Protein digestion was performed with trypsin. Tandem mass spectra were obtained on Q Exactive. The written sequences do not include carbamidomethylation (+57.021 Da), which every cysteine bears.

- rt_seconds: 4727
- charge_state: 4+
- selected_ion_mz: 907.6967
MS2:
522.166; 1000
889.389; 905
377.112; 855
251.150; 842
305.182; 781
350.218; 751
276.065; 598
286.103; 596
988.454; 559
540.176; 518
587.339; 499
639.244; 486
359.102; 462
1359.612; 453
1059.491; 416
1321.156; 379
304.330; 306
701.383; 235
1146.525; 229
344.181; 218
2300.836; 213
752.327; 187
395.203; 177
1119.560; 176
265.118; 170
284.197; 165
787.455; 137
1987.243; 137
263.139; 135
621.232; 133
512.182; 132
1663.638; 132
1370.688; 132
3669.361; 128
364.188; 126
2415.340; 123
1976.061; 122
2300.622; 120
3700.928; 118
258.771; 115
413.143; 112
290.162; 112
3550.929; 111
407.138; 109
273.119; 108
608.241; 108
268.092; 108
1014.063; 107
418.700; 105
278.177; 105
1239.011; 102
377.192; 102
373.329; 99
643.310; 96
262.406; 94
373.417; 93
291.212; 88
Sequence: DCTYVLHVASPFPAENPRDEMEVIRPAVEGTK
Reliability: probable, 90%
Mods: only the fixed ones
Elemental formula: C158H247N43O51S2
Theoretical neutral mass: 3626.7498 Da
Cleavages seen: 12 of 31
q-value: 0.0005
Observed mass: 3626.758 Da
Residues whose order the peaks leave open: D1-C2, P11-F12, P13-R25, P26-E29, G30-K32
Matched peaks:
internal-LH	251.150
internal-YV	263.139
internal-TY	265.118
b2	276.065
y3	305.182
internal-VLH	350.218
b3-H2O	359.102
internal-TYV	364.188
b3	377.112
internal-HVAS	395.203
a4	512.182
b4-H2O	522.166
b4	540.176
b5-H2O	621.232
b5	639.244
y7	701.383
b6	752.327
b7	889.389
b8	988.454
b9	1059.491
y20(2+)	1119.560
b10	1146.525